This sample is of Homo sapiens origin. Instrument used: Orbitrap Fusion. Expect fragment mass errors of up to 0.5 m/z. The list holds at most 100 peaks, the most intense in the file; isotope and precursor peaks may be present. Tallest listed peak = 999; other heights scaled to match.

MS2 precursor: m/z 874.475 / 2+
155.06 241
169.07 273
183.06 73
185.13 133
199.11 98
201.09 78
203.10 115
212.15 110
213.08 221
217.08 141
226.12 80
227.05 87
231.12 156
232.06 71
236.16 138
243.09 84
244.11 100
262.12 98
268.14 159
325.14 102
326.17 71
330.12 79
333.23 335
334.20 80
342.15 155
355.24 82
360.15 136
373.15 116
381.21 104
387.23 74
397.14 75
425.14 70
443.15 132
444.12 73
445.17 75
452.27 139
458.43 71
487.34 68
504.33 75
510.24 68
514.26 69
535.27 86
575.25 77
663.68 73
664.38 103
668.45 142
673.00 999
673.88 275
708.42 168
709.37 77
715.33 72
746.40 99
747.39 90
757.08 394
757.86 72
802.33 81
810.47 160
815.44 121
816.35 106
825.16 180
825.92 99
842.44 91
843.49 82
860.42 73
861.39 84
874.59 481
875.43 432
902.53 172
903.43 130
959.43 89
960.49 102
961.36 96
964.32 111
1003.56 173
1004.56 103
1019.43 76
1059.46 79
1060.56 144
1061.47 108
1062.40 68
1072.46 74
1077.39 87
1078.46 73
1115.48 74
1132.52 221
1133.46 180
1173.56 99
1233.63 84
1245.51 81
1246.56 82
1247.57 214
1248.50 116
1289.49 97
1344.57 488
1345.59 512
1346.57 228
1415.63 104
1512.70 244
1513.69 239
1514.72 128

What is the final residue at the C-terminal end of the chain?
Lysine (K).

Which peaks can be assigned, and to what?
y1: 155.06
b2: 236.16
y2: 268.14
b3: 333.23
y3: 381.21
b4-NH3: 387.23
y4: 452.27
y6: 668.45
y12++: 673.00
y13++: 708.42
y14++: 757.08
y7: 815.44
y15++: 825.16
y8: 902.53
y9: 1003.56
y9 isotope: 1004.56
y10-NH3: 1115.48
y10: 1132.52
y10 isotope: 1133.46
y11: 1247.57
y11 isotope: 1248.50
y12: 1344.57
y12 isotope: 1345.59
y13: 1415.63
y14: 1512.70
y14 isotope: 1513.69

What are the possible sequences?
VK(+8)PAPDETSFSEALLK(+8), probability 0.99

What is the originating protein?
Interleukin enhancer-binding factor 2 (ILF2, Q12905), residues 44 to 59.

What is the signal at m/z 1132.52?
The ion y10 accounts for m/z 1132.52: the last 10 residues (ETSFSEALLK), charge 1+.

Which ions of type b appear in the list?
b2 and b3.